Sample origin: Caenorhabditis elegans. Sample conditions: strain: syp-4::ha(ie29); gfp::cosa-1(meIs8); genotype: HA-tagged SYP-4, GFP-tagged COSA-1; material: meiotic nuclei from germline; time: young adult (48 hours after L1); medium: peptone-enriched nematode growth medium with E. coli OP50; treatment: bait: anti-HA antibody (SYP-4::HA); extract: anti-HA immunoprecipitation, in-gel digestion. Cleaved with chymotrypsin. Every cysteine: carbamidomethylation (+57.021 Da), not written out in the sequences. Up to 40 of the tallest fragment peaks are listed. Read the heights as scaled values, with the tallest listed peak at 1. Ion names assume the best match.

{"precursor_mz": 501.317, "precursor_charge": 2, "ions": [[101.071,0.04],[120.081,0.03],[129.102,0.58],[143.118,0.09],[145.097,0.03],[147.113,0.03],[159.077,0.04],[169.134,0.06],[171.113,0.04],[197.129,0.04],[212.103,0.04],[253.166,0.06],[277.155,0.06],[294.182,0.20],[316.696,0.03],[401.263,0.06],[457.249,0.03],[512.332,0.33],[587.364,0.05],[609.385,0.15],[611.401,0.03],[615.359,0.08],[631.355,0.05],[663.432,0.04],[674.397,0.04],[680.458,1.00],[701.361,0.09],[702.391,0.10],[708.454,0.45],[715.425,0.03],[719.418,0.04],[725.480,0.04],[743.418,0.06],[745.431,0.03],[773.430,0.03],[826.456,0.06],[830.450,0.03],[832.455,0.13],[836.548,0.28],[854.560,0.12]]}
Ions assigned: a7 (680.458); b7 (708.454); b5 (512.332); b8 (836.548); y2 (294.182); b6 (609.385); b2-NH3 (253.166); y2-NH3 (277.155); immonium F (120.081)
Sequence: IRGGKPVKF
Match probability: 0.99
Other candidates: -
Modifications: none; Chemical formula: C47H80N14O10; Calculated monoisotopic mass: 1000.6182 Da; Bond coverage: 4 of 8; Organism: Caenorhabditis elegans; Precursor neutral mass: 1000.619 Da; Order taken from the database: I1-K5